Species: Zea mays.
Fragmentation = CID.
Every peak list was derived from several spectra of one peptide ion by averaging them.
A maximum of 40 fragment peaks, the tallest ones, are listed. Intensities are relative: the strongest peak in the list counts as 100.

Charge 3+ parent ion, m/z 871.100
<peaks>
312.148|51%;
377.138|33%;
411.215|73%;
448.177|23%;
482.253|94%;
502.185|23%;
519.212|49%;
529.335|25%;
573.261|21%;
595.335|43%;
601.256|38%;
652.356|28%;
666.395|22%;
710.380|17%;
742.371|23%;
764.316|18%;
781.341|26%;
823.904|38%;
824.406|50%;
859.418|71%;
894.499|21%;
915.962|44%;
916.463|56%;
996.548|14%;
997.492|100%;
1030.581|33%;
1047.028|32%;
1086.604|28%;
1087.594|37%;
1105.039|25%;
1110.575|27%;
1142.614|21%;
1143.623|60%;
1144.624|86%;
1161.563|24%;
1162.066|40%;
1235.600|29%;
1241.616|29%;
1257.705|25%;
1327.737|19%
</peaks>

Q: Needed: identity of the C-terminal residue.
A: R, arginine.

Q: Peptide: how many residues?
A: Peptide length = 22 residues.

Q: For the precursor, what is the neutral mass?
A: Evaluating 3 × (m/z − 1.00728) gives 2610.278 Da.

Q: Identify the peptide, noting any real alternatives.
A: AAFNDVYIAYELMDTDLHQIIR
Certainty: 0.99

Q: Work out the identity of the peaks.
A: [(377.14, "FND internal"), (448.18, "AFND internal"), (502.19, "b5-NH3+"), (519.21, "b5+"), (529.34, "y4+"), (601.26, "b6-NH3+"), (666.40, "y5+"), (742.37, "y12++"), (764.32, "b7-NH3+"), (781.34, "b7+"), (823.90, "y13++"), (824.41, "y13++ isotope"), (859.42, "y14++"), (894.50, "y7+"), (915.96, "y15++"), (916.46, "y15++ isotope"), (997.49, "y16++"), (1047.03, "y17++"), (1110.58, "y9+"), (1161.56, "y19++"), (1162.07, "y19++ isotope"), (1241.62, "y10+")]

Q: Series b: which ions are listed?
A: b5 and b7.

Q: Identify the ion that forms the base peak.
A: m/z 997.492 represents y16++, namely the last 16 residues (YIAYELMDTDLHQIIR), charge 2+.

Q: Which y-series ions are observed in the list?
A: y4, y5, y7, y9, y10, y12, y13, y14, y15, y16, y17 and y19.

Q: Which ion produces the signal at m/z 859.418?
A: What appears at m/z 859.418 is y14++, namely the last 14 residues (AYELMDTDLHQIIR), charge 2+.